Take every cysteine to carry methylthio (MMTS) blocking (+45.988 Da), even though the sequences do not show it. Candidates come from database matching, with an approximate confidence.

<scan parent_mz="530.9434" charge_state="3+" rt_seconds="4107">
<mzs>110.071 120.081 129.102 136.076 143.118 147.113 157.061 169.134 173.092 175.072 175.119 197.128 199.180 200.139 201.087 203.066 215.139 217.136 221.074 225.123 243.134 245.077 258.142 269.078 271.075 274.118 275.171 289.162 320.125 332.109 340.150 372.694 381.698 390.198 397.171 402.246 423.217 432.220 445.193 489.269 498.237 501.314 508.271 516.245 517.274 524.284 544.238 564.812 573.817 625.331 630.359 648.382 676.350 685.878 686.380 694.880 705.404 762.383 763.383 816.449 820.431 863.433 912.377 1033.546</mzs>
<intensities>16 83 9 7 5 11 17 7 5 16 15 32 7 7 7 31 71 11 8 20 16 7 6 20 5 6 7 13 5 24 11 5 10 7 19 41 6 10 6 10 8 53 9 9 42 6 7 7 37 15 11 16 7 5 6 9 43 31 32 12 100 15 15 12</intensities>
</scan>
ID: SDELLGLTHTYSVR
P(correct): 0.99
Modified residues: none | Monoisotopic mass: 1589.8049 Da | Bonds covered: 9 of 13 | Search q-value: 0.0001 | Species: Rattus norvegicus | Observed mass: 1589.808 Da | Stretches of unproven order: S1-D2, G6-L7, Y11-V13
Assigned peaks:
  175.119 y_1
  524.284 y_4
  625.331 y_5
  762.383 y_6
  381.698 y_6^2+
  863.433 y_7
  432.220 y_7^2+
  1033.546 y_9
  517.274 y_9^2+
  573.817 y_10^2+
  630.359 y_11^2+
  694.880 y_12^2+
  203.066 b_2
  332.109 b_3
  445.193 b_4
  372.694 y_6-18^2+
  423.217 y_7-18^2+
  508.271 y_9-18^2+
  564.812 y_10-18^2+
  685.878 y_12-18^2+
  175.072 a_2
  110.071 Imm-H
  136.076 Imm-Y
  686.380 y_12-18^2+ isotope
Likely co-fragmented peptide: EIDGFVLNR (2+, m/z 531.78): b_2 243.134, y_2 289.162, y_3 402.246, y_4 501.314, y_5 648.382, y_6 705.404, y_7 820.431

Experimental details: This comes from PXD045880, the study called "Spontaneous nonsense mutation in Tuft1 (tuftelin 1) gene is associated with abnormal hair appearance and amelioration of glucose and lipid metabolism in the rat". Source species: Rattus norvegicus. Conditions of this sample: strain: BXH6 recombinant inbred; material: liver; genotype: Tuft1 nonsense mutant. Digestion was done with trypsin. Note that the data were acquired on Orbitrap Exploris 480 with HCD fragmentation.